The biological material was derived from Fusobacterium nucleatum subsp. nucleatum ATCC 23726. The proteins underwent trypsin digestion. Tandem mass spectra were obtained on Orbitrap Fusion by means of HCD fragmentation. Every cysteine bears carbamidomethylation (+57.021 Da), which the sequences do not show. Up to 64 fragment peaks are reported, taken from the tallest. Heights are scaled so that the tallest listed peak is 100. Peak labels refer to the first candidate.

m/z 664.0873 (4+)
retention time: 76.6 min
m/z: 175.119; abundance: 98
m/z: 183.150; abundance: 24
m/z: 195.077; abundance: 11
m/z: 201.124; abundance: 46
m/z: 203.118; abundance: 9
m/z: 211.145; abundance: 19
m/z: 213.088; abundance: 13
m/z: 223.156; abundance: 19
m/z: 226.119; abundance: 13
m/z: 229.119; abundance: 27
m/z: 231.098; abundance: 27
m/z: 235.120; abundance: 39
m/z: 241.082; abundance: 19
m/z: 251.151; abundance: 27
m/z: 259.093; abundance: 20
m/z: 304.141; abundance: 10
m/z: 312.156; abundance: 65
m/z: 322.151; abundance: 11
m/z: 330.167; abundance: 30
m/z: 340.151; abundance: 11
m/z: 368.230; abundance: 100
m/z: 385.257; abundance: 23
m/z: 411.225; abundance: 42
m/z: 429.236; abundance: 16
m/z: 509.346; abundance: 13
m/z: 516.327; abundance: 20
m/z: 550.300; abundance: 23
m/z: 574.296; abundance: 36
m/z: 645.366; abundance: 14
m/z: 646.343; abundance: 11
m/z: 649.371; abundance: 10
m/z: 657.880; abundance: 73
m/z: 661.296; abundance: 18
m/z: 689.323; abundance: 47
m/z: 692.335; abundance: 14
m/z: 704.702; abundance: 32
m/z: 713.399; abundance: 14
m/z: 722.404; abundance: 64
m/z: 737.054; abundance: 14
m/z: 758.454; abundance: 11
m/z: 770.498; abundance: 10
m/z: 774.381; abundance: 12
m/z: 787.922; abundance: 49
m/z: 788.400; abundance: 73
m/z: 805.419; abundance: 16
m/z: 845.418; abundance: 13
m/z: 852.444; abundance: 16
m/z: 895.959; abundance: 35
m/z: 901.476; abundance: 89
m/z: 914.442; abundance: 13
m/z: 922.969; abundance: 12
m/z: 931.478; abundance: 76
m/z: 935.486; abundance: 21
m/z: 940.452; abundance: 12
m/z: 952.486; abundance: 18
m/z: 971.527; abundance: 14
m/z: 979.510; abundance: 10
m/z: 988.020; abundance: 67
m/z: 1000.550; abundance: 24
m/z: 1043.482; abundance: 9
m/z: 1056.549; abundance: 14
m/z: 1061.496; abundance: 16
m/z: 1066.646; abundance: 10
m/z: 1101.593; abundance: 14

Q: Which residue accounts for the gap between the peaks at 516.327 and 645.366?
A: The residue mass of glutamate (E) is 129.043, which matches the gap of 129.039.

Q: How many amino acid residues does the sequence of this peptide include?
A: Peptide length = 23 residues.

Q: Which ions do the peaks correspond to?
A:
* 175.119 = y1
* 516.327 = y4
* 645.366 = y5
* 758.454 = y6
* 657.880 = y11++
* 722.404 = y12++
* 787.922 = y13++
* 852.444 = y14++
* 895.959 = y15++
* 931.478 = y16++
* 988.020 = y17++
* 1056.549 = y18++
* 704.702 = y18+++
* 737.054 = y19+++
* 259.093 = b2
* 385.257 = y3-NH3
* 649.371 = y11-NH3++
* 713.399 = y12-H2O++
* 922.969 = y16-NH3++
* 979.510 = y17-NH3++
* 241.082 = b2-H2O
* 661.296 = b6-H2O
* 774.381 = b7-H2O
* 845.418 = b8-H2O
* 1061.496 = b10-H2O
* 231.098 = a2
* 330.167 = a3
* 201.124 = int(EV-CO)
* 223.156 = int(HL-CO)
* 229.119 = int(EV)
* 235.120 = int(PH)
* 251.151 = int(HL)
* 304.141 = int(SPH-H2O)
* 322.151 = int(SPH)

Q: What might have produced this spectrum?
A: EEVSPHLASEMEGTRIEIENVKR
Certainty: high
Could also be: none in contention

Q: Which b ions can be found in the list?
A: b2.